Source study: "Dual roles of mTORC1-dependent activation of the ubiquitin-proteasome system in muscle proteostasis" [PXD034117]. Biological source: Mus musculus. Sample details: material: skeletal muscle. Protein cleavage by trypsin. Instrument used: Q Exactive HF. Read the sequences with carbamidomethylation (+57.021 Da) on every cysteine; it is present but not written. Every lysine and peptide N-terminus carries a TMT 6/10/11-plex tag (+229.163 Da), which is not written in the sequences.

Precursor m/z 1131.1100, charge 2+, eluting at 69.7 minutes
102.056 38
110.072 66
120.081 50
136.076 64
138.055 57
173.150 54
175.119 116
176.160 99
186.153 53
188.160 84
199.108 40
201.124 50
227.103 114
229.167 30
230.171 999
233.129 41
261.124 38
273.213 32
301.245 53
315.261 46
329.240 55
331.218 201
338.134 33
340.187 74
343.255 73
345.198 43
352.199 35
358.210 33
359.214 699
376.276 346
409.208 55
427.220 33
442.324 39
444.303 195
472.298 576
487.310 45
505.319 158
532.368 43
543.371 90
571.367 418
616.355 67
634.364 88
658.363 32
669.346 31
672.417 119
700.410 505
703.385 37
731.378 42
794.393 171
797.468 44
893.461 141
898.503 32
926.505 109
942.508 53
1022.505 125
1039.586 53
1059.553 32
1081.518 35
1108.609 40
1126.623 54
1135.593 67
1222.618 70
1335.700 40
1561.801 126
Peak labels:
| m/z | ion |
|---|---|
| 376.276 | y_1 +K |
| 505.319 | y_2 +E |
| 634.364 | y_3 +E |
| 794.393 | y_4 +C |
| 893.461 | y_5 +V |
| 1022.505 | y_6 +E |
| 1135.593 | y_7 +I |
| 1222.618 | y_8 +S |
| 1335.700 | y_9 +L |
| 1561.801 | y_11 +PE |
| 359.214 | b_1 +E |
| 472.298 | b_2 +I |
| 571.367 | b_3 +V |
| 700.410 | b_4 +E |
| 797.468 | b_5 +P |
| 926.505 | b_6 +E |
| 1039.586 | b_7 +L |
| 1126.623 | b_8 +S |
| 487.310 | y_2-H2O |
| 616.355 | y_3-H2O |
| 1108.609 | b_8-H2O |
| 331.218 | a_1 |
| 444.303 | a_2 |
| 543.371 | a_3 |
| 672.417 | a_4 |
| 199.108 | EP-CO internal |
| 201.124 | LS internal |
| 227.103 | EP internal |
| 340.187 | PEL internal |
| 427.220 | PELS internal |
| 669.346 | PELSIE internal |
| 102.056 | Imm-E |
| 230.171 | cleaved tag |
Call: EIVEPELSIEVCEEK
ID confidence: 99%
Modifications: only the fixed ones
Matched intensity: 79%
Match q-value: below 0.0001
Organism: Mus musculus
Precursor neutral mass: 2260.205 Da
Residues the ladder does not order: none